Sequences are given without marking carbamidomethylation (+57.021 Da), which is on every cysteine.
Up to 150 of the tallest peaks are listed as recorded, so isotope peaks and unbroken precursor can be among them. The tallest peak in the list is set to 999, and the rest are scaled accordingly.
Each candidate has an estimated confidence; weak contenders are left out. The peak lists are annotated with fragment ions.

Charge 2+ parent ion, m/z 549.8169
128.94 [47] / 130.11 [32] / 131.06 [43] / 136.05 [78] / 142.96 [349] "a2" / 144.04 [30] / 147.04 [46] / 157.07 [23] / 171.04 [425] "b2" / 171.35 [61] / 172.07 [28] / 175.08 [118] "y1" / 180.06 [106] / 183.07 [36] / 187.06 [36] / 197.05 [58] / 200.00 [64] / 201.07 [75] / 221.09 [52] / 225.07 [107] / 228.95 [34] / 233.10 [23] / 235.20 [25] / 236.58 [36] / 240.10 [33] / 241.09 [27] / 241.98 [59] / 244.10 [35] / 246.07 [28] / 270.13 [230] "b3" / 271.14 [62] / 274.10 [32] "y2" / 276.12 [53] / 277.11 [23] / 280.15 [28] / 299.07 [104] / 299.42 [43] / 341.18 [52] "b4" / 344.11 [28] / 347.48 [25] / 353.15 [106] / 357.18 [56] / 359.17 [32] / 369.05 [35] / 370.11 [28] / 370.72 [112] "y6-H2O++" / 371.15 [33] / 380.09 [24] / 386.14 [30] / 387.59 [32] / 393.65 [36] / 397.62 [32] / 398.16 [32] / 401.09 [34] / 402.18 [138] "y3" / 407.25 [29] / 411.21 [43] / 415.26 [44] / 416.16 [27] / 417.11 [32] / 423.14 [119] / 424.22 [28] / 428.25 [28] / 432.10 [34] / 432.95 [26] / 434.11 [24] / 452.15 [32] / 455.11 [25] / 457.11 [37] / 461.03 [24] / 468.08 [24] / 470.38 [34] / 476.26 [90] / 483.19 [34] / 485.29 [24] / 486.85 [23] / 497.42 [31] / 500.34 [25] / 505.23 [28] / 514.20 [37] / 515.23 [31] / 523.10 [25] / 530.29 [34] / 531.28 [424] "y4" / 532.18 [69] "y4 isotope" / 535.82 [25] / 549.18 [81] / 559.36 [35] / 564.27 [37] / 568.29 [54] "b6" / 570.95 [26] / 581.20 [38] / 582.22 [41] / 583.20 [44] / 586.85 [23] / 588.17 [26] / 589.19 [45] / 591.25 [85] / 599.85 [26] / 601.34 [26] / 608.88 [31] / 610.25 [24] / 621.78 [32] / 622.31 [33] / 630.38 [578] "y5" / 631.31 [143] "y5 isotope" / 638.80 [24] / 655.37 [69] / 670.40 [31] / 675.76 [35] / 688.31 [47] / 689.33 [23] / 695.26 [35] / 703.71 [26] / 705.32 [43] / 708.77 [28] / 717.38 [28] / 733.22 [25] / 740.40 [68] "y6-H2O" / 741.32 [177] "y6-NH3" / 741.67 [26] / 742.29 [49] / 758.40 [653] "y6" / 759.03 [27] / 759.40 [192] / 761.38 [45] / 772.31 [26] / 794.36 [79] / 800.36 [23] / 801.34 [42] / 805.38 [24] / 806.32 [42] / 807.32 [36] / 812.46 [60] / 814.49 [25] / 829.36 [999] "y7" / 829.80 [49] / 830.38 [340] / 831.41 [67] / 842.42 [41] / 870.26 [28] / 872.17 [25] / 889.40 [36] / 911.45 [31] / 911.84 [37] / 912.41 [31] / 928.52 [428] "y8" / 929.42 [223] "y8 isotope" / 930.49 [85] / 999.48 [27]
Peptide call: AVVAQVEQVR, 0.99
Elemental formula: C47H83N15O15; Calculated monoisotopic mass: 1097.6193 Da; Cleavages seen: 8 of 9; Protein match: Peptidase M16C associated (Tery_1179, Q116N7); Order not shown by the fragments: A1-V2

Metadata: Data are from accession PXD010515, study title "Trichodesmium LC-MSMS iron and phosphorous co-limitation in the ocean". The biological source of the sample is Trichodesmium erythraeum IMS101. Sample conditions: strain: IMS101. The digesting enzyme was trypsin. Acquisition instrument: Orbitrap Fusion. Fragment tolerance: 0.5 m/z.